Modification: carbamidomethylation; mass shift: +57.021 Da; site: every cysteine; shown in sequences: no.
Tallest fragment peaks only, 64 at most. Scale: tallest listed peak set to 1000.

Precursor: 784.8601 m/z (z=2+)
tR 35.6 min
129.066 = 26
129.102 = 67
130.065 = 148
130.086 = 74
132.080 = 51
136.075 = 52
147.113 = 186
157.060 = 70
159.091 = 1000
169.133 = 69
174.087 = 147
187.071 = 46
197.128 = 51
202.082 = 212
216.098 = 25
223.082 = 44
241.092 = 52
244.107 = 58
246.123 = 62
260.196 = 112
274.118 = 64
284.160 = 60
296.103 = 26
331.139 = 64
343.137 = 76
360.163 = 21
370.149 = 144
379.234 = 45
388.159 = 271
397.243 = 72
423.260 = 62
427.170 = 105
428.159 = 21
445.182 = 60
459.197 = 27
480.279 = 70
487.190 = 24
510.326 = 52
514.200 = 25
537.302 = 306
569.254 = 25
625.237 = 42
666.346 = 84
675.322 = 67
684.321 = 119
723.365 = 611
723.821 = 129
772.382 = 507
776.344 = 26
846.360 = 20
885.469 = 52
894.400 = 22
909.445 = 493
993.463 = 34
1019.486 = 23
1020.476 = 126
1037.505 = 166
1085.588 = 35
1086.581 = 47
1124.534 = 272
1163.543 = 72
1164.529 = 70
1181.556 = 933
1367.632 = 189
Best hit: NSWGSQWGEGGYIK (0.99)
Modifications: none
Calculated mass: 1567.7056 Da
Error: +0.1 ppm
Cleavages seen: 12 of 13
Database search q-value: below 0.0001
Neutral mass: 1567.706 Da
Order not shown by the fragments: N1-S2
Fragment assignments:
129.102: y1-H2O
130.086: y1-NH3
136.075: imm(Y)
147.113: y1
159.091: imm(W)
174.087: a2
187.071: int. GE
202.082: b2
216.098: int. SQ
244.107: int. WG
246.123: int. SW-CO
260.196: y2
274.118: int. SW
331.139: int. SWG
360.163: a3
370.149: b3-H2O
388.159: b3
423.260: y3
427.170: b4-H2O
428.159: b4-NH3
445.182: b4
459.197: int. WGSQ
480.279: y4
514.200: b5-H2O
537.302: y5
666.346: y6
675.322: y12-H2O++
684.321: y12++
723.365: y7
776.344: precursor-NH3++
909.445: y8
1019.486: y9-H2O
1020.476: y9-NH3
1037.505: y9
1124.534: y10
1163.543: y11-H2O
1164.529: y11-NH3
1181.556: y11
1367.632: y12

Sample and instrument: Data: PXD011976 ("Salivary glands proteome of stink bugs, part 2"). Organism: Nezara viridula. Digested with trypsin. For these measurements the instrument was Q Exactive Plus.